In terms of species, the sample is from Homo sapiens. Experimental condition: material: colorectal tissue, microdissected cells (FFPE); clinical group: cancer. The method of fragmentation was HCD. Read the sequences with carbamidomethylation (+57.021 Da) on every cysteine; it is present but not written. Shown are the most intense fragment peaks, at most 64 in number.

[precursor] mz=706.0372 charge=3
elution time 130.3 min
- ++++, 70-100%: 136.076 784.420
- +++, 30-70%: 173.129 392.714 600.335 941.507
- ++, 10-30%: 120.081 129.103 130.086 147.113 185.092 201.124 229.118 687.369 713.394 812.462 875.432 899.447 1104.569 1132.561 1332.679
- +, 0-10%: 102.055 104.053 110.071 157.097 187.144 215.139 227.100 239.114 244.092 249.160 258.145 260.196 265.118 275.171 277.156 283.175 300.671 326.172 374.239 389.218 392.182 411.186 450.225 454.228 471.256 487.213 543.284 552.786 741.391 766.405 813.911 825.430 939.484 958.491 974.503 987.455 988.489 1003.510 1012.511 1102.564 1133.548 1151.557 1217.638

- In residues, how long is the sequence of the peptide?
  A total of 19 residues.

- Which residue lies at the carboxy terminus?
  Residue: lysine (K).

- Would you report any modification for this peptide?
  No modification to report.

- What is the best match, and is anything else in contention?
  SIEGRVAVEYLDPSPEVQK - 0.99

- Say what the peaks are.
  * 147.113 = y1
* 275.171 = y2
* 374.239 = y3
* 600.335 = y5
* 300.671 = y5++
* 687.369 = y6
* 784.420 = y7
* 392.714 = y7++
* 899.447 = y8
* 450.225 = y8++
* 958.491 = y17++
* 201.124 = b2
* 543.284 = b5
* 713.394 = b7
* 812.462 = b8
* 941.507 = b9
* 471.256 = b9++
* 1104.569 = b10
* 552.786 = b10++
* 1332.679 = b12
* 129.103 = y1-H2O
* 130.086 = y1-NH3
* 258.145 = y2-NH3
* 766.405 = y7-H2O
* 173.129 = a2
* 157.097 = internal-PS-CO
* 185.092 = internal-PS
* 229.118 = internal-VE
* 249.160 = internal-YL-CO
* 277.156 = internal-YL
* 326.172 = internal-LDP
* 392.182 = internal-VEY
* 411.186 = internal-PSPE
* 454.228 = internal-PEVQ
* 102.055 = immonium E
* 136.076 = immonium Y